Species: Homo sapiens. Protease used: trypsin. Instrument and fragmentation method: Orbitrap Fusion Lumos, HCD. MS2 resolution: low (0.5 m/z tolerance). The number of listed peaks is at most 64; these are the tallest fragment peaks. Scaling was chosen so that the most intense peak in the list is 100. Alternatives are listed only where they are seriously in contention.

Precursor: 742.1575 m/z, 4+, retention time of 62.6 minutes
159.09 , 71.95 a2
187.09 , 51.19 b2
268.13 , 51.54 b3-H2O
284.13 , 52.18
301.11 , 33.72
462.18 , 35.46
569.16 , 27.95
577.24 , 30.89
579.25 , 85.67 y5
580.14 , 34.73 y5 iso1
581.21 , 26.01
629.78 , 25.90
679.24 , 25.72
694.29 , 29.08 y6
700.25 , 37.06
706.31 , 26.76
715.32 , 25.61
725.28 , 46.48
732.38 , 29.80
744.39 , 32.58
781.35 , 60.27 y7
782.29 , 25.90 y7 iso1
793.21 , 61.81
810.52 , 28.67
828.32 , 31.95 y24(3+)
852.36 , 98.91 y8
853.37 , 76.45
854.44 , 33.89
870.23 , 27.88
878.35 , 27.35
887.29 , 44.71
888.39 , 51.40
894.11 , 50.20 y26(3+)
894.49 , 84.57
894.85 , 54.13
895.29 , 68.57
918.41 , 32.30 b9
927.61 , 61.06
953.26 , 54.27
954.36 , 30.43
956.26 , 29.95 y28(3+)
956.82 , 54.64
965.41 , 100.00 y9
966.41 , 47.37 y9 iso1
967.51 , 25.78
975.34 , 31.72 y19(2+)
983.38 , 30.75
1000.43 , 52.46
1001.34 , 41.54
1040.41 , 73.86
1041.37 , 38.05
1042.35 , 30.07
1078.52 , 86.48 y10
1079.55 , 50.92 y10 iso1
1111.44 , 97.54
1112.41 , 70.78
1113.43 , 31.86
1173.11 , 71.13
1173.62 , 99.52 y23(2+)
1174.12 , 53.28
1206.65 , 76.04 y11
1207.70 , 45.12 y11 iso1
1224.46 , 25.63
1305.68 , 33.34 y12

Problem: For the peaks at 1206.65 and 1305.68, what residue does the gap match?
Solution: The separation is 99.03, consistent with valine (V) at residue mass 99.07.

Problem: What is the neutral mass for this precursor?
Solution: 2964.601 Da, i.e. (m/z − 1.00728) × 4.

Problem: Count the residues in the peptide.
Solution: The peptide is 29 residues long.

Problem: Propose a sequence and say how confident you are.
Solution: {"VSVPTHPEAVGDASLTVVKLLASDAGLYR": "99%"}